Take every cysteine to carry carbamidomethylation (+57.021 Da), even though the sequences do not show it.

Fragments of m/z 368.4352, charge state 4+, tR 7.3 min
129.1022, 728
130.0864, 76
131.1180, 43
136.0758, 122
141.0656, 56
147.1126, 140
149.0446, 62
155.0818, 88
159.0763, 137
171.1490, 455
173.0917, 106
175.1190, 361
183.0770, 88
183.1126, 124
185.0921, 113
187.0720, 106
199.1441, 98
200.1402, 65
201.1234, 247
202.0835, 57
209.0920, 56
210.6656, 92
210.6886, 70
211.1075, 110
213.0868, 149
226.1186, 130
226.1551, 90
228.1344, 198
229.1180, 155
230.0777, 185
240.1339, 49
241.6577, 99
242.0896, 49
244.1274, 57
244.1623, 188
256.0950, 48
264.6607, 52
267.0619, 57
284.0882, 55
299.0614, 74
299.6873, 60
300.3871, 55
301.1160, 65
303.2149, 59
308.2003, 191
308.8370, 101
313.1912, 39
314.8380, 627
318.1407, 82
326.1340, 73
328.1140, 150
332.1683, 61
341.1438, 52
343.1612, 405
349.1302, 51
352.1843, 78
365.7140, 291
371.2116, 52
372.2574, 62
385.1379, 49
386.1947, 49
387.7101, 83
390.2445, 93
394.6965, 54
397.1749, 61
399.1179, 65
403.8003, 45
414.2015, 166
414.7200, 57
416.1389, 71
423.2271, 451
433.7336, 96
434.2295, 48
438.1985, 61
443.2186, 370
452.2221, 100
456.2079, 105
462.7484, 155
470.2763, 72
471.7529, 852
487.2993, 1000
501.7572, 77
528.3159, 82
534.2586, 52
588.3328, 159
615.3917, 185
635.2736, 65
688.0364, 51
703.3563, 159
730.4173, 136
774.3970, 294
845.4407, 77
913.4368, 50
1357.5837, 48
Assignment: LNDADPDDKPSKR
Estimated probability: 0.99
Modifications: none; Chemical formula: C60H99N19O24; Calculated mass: 1469.7110 Da; Precursor mass error: +0.4 ppm; Intensity explained: 52%; Neutral mass: 1469.712 Da; Residues the ladder does not order: L1-N2
Assignments: 487.2993 [y4]; 471.7529 [y8++]; 314.8380 [y8+++]; 423.2271 [y7++]; 343.1612 [b3]; 175.1190 [y1]; 365.7140 [y6++]; 228.1344 [b2]; 308.2003 [y5++]; 230.0777 [int(ND)]; 615.3917 [y5]; 414.2015 [b4]; 462.7484 [y8-H2O++]; 328.1140 [int(DPD)]; 213.0868 [int(DP)]; 159.0763 [int(DA-CO)]; 730.4173 [y6]; 185.0921 [int(PS)]; 211.1075 [b2-NH3]; 187.0720 [int(DA)]; 456.2079 [int(PDDK)]; 390.2445 [y3]; 226.1551 [int(KP)]; 845.4407 [y7]; 326.1340 [b3-NH3]; 470.2763 [y4-NH3]; 416.1389 [int(NDAD)]; 200.1402 [a2]; 301.1160 [int(NDA)]; 397.1749 [b4-NH3]; 299.6873 [y5-NH3++]; 303.2149 [y2]; 202.0835 [int(ND-CO)]; 244.1274 [int(DK)]

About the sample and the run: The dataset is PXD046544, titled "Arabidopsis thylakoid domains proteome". Sample organism: Arabidopsis thaliana. Conditions of this sample: strain: Col-0; genotype: wild type; material: thylakoid stroma lamellae fraction. Cleaved with trypsin. The instrument in this experiment was Q Exactive; ions were fragmented by HCD.